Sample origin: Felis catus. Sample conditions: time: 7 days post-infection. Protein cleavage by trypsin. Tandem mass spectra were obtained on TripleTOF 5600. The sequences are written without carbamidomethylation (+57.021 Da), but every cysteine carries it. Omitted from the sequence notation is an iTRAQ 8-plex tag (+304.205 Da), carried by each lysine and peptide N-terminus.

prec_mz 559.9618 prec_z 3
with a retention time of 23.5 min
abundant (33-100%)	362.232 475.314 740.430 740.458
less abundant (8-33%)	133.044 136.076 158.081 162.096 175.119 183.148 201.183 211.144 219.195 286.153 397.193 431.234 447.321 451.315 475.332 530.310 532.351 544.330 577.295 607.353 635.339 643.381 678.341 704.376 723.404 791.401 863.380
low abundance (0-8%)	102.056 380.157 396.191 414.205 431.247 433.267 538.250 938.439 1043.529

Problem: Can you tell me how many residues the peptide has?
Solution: 12 residues long.

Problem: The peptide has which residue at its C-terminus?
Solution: Residue: arginine (R).

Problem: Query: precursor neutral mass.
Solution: That works out to 1676.864 Da: (m/z − 1.00728) × 3.

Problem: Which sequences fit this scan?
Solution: GICSSEPLVQQR
Probability: 0.99

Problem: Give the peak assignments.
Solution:
* 175.119 = y1
* 286.153 = y2-NH3
* 362.232 = b1
* 414.205 = y3-NH3
* 431.234 = y3
* 447.321 = a2
* 475.314 = b2
* 530.310 = y4
* 607.353 = a3
* 635.339 = b3
* 643.381 = y5
* 704.376 = b4-H2O
* 723.404 = y6-NH3
* 740.430 = y6
* 791.401 = b5-H2O
* 938.439 = b6
* 1043.529 = y9

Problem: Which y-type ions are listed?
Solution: y1, y3, y4, y5, y6 and y9.

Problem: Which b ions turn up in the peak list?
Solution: b1, b2, b3 and b6.

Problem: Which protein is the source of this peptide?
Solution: Ring finger protein 213 (RNF213, A0ABI7Z923), residues 2984 to 2995.

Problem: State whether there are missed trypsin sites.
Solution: None.